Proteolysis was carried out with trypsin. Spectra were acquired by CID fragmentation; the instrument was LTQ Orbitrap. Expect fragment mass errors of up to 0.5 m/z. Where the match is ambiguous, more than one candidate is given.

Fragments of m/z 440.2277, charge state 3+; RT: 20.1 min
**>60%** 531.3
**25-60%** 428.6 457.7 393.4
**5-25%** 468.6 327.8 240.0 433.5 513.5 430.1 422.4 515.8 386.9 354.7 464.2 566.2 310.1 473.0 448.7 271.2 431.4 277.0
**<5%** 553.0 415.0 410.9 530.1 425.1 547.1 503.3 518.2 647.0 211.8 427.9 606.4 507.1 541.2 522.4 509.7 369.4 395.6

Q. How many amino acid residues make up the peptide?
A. Peptide length = 10 residues.

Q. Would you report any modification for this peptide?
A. None to report.

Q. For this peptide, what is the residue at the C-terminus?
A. Arginine, written R.

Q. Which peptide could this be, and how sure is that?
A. EQFEMLTHKR
ID confidence: 0.99

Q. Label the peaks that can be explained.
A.
y5++: 327.8
y6++: 393.4
y7++: 457.7
y8++: 531.3
y8+++: 354.7
b2-H2O: 240.0

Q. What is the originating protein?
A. Small ribosomal subunit protein uS10 (rpsJ, A0A2T5IPA1), residues 63 to 72.

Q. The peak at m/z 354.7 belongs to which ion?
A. m/z 354.7 is y8+++: the last 8 residues (FEMLTHKR), charge 3+.

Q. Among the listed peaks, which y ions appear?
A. y5, y6, y7 and y8.

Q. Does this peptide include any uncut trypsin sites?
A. 1 altogether: after K9.